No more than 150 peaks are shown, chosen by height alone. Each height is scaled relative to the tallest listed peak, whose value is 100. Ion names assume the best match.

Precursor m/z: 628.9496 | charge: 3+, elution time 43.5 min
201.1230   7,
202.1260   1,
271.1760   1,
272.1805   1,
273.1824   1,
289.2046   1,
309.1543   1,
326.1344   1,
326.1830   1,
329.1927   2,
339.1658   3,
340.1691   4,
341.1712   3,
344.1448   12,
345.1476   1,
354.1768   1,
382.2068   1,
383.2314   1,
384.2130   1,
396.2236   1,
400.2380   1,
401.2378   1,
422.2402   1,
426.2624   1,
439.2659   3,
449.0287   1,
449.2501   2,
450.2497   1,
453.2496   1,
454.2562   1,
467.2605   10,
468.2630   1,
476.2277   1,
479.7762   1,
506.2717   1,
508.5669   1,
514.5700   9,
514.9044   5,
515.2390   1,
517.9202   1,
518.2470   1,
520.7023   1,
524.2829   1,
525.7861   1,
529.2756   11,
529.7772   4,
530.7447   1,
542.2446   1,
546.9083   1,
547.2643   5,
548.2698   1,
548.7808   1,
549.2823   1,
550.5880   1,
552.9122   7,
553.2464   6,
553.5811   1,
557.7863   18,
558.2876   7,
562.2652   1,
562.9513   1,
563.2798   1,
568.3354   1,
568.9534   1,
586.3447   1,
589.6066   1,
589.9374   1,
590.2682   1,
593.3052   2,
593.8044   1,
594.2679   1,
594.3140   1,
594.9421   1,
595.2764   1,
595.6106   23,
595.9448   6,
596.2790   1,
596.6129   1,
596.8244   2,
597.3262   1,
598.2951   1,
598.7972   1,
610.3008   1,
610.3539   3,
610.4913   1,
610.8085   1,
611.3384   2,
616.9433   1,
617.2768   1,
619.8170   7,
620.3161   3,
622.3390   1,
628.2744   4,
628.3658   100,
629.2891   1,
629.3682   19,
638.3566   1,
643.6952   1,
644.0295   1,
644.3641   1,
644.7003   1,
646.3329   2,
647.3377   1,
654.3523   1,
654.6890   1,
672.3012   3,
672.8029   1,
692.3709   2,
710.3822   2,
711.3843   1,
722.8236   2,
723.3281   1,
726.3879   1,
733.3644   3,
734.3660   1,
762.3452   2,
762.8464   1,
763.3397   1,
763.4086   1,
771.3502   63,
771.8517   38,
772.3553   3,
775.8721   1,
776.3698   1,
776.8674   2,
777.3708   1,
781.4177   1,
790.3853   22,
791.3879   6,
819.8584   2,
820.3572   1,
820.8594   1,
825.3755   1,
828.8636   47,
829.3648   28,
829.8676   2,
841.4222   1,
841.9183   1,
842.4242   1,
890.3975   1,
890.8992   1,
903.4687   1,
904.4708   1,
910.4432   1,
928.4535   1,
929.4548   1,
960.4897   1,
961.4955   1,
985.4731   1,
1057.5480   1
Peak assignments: 530.7447 y9++; 672.3012 y12++; 722.8236 y13++; 771.3502 y14++; 514.5700 y14+++; 828.8636 y15++; 552.9122 y15+++; 344.1448 b3+; 542.2446 b5+; 762.3452 y14-H2O++; 819.8584 y15-H2O++; 326.1344 b3-H2O+; 201.1230 a2+; 202.1260 a2+ isotope; 345.1476 b3+ isotope; 514.9044 y14+++ isotope; 515.2390 y14+++ 2nd isotope; 553.2464 y15+++ isotope; 553.5811 y15+++ 2nd isotope; 672.8029 y12++ isotope; 723.3281 y13++ isotope; 762.8464 y14-H2O++ isotope; 771.8517 y14++ isotope; 772.3553 y14++ 2nd isotope; 820.3572 y15-H2O++ isotope; 820.8594 y15-H2O++ 2nd isotope; 829.3648 y15++ isotope; 829.8676 y15++ 2nd isotope
Putative peptide: DLDPTPADQYSGPSEHR [probable, 90%]
Molecular formula: C79H117N23O31 | Theoretical neutral mass: 1883.8286 Da | Error: -0.9 ppm | Share of listed intensity explained: 42% | Bond coverage: 5 of 16 | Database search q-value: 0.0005 | From protein: Protein Shroom2 (Shroom2, A2ALU4) | Stretches of unproven order: D1-L2, P6-D8, Q9-R17

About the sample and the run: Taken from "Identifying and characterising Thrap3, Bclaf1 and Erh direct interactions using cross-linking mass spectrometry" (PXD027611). The sample was taken from Mus musculus. enzyme=trypsin. Peptides were fragmented with CID and the spectra were recorded on Orbitrap Fusion Lumos.